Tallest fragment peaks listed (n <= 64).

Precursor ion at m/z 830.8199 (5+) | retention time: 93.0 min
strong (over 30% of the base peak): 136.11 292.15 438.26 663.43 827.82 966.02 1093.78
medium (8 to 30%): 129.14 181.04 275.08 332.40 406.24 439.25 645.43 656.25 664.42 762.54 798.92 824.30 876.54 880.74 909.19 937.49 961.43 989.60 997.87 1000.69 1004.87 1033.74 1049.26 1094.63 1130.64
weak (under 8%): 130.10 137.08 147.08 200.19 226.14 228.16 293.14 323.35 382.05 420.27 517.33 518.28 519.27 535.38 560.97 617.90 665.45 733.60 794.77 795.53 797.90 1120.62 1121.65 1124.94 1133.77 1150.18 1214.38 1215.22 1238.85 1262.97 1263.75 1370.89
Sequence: YQNLLNEFSRLEERYDDLKEEMTLMLNVPKPGHK
Chance of being right: 0.90
Mods: none
Chemical formula: C183H289N49O57S2
Error: -0.8 ppm
Share of listed intensity explained: 47%
Cleavages seen: 15 of 33
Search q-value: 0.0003
From protein: Unconventional myosin-Va (Myo5a, Q99104)
Residues: 1078-1111
Organism: Mus musculus
Observed mass: 4149.063 Da
Interpreted peaks: 129.14 is y1-H2O+; 136.11 is Y immonium; 147.08 is y1+; 275.08 is b2-NH3+; 292.15 is b2+; 332.40 is y6++; 406.24 is b3+; 420.27 is y4-H2O+; 438.26 is y4+; 439.25 is y4+ isotope; 519.27 is b4+; 560.97 is y10++; 645.43 is y6-H2O+; 663.43 is y6+; 664.42 is y6+ isotope; 733.60 is y13++; 762.54 is y7+; 797.90 is y14++; 876.54 is y8+; 989.60 is y9+; 1093.78 is b17++; 1120.62 is y10+; 1150.18 is b18++; 1214.38 is b19++

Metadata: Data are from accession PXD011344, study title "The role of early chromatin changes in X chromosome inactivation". The biological material was derived from Mus musculus. The sample: strain: TX1072 female embryonic stem cell line or derived clone; material: embryonic stem cell nuclear extract; extract: anti-FLAG immunoprecipitation, on-bead digest. Digestion was done with trypsin. Note that the data were acquired on Orbitrap Fusion with HCD fragmentation. Low-resolution MS/MS; allow 0.5 m/z on fragment masses.